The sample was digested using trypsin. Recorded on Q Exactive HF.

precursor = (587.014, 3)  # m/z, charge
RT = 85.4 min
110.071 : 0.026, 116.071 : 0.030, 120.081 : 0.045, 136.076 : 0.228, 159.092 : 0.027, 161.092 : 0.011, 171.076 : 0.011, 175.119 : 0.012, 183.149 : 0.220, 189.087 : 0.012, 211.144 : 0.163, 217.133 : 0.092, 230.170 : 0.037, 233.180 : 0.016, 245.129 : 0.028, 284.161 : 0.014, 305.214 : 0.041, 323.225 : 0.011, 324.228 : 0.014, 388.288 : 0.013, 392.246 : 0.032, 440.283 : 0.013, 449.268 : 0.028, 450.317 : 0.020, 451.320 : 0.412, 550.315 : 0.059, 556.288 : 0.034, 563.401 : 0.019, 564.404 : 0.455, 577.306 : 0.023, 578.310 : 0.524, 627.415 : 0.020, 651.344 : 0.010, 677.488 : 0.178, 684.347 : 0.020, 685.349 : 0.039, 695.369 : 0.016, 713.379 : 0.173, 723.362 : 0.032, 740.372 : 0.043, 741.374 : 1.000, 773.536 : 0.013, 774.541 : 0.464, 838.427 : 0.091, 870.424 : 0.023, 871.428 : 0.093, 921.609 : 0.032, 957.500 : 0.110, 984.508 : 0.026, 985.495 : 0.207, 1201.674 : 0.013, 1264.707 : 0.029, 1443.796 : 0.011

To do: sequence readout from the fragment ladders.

Taking the precursor at m/z 587.014 with its charge of 3+, we get a neutral mass of 1758.020 Da.

y ions read from the C-terminal end; the starting point is water plus a proton (19.018):
y1 451.320: +432.302 = K(+304.21)
y2 564.404: +113.084 = L/I
y3 677.488: +113.084 = L/I
y4 774.541: +97.053 = P
y5 921.609: +147.068 = F
The whole peptide (MH+) lies 837.42 above the last y ion, matching a gap of unknown composition

Here is the b series, read from the N-terminus and starting from a proton (1.007):
b1 392.246: +391.239 = S with the terminal +304.21
b2 449.268: +57.022 = G
b3 578.310: +129.042 = E
b4 741.374: +163.064 = Y
b5 838.427: +97.053 = P
b6 985.495: +147.068 = F

Assigned peptide [TMTpro]-SGEYPFPLIK[TMTpro], theoretical mass 1758.021 Da. The mass differences alone cannot distinguish L from I.

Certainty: confident, 99%
Labelled peaks:
b4 741.37
b3 578.31
y4 774.54
y2 564.40
y1 451.32
imm Y 136.08
PL-CO internal 183.15
b6 985.50
y3 677.49
a4 713.38
PL internal 211.14
a6 957.50
PF-CO internal 217.13
b5 838.43
a3 550.32
imm F 120.08
tag ion 305.21
b1 392.25
b4-H2O 723.36
y5 921.61
PF internal 245.13
b2 449.27
PLI internal 324.23